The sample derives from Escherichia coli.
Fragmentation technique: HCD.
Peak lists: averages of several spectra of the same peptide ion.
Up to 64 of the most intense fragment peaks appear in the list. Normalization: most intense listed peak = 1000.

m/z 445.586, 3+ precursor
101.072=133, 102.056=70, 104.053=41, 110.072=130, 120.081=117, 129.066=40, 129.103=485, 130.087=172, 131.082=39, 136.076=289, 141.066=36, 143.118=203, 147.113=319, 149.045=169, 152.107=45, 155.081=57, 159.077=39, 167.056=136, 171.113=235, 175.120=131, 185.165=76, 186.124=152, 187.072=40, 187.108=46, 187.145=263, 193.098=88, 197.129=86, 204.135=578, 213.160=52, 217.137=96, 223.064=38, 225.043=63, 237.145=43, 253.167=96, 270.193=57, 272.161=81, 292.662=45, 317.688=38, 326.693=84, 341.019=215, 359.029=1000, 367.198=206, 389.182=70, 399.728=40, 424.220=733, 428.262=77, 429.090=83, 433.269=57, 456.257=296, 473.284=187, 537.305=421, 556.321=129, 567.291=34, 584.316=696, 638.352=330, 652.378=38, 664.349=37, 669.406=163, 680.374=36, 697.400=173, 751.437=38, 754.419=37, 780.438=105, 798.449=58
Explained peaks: {"imm(Q)": 101.072, "imm(E)": 102.056, "y(1)-H2O": 129.103, "y(1)-NH3": 130.087, "imm(Y)": 136.076, "internal LG-CO": 143.118, "y(1)": 147.113, "internal GE-CO": 159.077, "internal LG": 171.113, "y(2)-H2O": 186.124, "internal GE": 187.072, "y(2)-NH3": 187.108, "y(2)": 204.135, "b(2)-NH3": 253.167, "b(2)": 270.193, "internal TLG": 272.161, "b(5)^2": 292.662, "y(3)": 367.198, "b(7)^2": 399.728, "y(4)": 424.220, "a(4)": 428.262, "b(4)": 456.257, "y(5)": 537.305, "a(5)": 556.321, "b(5)-NH3": 567.291, "b(5)": 584.316, "y(6)": 638.352, "a(6)": 669.406, "b(6)-NH3": 680.374, "b(6)": 697.400, "y(7)": 751.437, "b(7)-H2O": 780.438, "b(7)": 798.449}
First choice: LRGEQLTLGYGK
Assignment confidence: 99%
Alternative assignments: none close
Modified residues: none
Chemical formula: C59H99N17O18
Calculated monoisotopic mass: 1333.7354 Da
Explained intensity: 65%
Bond coverage: 9 of 11
Protein match: Ferric enterobactin transport ATP-binding protein FepC (fepC, P23878)
Protein's organism: Escherichia coli
Residues whose order the peaks leave open: L1-R2, G3-E4